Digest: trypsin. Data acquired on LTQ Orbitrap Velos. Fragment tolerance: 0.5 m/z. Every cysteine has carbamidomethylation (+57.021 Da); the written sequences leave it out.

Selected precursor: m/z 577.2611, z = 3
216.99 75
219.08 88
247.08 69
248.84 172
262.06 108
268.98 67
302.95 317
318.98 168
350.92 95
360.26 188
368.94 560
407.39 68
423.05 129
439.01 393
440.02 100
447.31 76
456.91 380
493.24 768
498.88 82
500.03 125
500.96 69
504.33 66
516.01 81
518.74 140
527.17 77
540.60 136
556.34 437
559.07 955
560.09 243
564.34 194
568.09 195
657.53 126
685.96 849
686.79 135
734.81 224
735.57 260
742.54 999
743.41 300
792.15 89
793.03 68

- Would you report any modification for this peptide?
  Yes, it is modified: oxidation on M1.

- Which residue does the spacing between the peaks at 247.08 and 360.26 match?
  The observed gap, 113.18, agrees with the residue mass of leucine or isoleucine (L/I), 113.08.

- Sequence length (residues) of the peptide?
  Its length is 14 residues.

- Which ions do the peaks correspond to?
  y2: 262.06
y5²⁺: 350.92
y9²⁺: 564.34
y10²⁺: 657.53
y10³⁺: 439.01
y11²⁺: 685.96
y12²⁺: 742.54
y13²⁺: 792.15
b2: 247.08
b3: 360.26
b9²⁺: 516.01
b12²⁺: 734.81
a2: 219.08

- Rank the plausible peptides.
  M(+15.99)VLGWKPSDCYDSR (confidence 99%)

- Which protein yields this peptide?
  Aspartic proteinase-like protein 1 (LOC104218574, A0A1U7VZG8, Nicotiana sylvestris), residues 442 to 455 (other genes whose proteins hold it: 2).

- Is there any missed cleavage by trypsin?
  No missed cleavages.

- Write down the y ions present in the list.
  y2, y5, y9, y10, y11, y12 and y13.

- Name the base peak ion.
  m/z 742.54 = y12²⁺; the last 12 residues (LGWKPSDCYDSR), charge 2+.